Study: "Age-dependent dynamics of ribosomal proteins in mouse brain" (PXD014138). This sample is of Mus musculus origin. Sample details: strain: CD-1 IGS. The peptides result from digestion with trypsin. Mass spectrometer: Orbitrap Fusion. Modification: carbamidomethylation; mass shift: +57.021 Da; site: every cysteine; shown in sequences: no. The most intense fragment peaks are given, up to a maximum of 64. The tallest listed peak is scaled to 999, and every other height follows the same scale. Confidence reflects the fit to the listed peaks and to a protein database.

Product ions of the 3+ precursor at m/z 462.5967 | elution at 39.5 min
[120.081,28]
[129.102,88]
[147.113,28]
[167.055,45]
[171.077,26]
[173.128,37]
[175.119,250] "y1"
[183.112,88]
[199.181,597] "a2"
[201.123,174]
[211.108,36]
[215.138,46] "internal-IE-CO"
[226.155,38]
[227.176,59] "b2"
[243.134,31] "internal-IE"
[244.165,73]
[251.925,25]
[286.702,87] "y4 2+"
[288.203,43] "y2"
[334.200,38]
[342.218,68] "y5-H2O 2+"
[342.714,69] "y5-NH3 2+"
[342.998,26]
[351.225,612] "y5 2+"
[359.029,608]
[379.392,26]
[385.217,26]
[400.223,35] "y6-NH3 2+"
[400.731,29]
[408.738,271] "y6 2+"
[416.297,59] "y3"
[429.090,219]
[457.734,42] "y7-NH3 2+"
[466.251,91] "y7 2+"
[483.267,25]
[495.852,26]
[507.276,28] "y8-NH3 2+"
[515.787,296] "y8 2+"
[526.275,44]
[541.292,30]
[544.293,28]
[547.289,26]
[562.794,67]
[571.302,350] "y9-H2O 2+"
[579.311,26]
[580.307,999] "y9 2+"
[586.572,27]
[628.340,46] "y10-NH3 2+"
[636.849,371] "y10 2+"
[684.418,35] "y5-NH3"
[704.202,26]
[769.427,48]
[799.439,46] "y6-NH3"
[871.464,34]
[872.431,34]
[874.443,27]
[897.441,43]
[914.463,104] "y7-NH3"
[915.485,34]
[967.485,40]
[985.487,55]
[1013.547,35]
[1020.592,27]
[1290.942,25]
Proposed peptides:
* LIEVDDERKLR: confident
Modified residues: none
Chemical formula: C59H104N18O20
Intensity explained: 66%
Backbone bonds with an ion: 10 of 10
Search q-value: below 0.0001
Protein match: Small ribosomal subunit protein eS6 (Rps6, P62754)
Organism: Mus musculus
Residues whose order the peaks leave open: none